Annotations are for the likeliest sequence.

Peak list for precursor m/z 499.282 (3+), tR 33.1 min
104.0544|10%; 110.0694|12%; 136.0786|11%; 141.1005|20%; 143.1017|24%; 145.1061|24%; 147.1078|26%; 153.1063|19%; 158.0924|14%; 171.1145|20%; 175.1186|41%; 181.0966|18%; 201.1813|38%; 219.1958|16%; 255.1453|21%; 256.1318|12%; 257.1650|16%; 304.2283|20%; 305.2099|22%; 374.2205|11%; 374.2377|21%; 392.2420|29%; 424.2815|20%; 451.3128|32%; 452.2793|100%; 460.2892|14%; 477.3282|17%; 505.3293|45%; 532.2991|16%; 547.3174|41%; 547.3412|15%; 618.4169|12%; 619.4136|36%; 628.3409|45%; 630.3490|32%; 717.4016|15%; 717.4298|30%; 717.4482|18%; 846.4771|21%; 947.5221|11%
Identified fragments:
y1: 175.12
y4: 460.29
y5: 547.32
y7: 717.43
y8: 846.48
y9: 947.52
b1: 452.28
y1-NH3: 158.09
y2-NH3: 257.17
a1: 424.28
Proposed sequence: (itraq8)-FPTEGLSSVVR
Probability: 0.99
Matched intensity: 32%; Precursor neutral mass: 1494.824 Da

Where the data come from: Species sampled: Felis catus. Experimental condition: time: 7 days post-infection. The peptides come from proteins digested with trypsin. The mass spectrometer was TripleTOF 5600.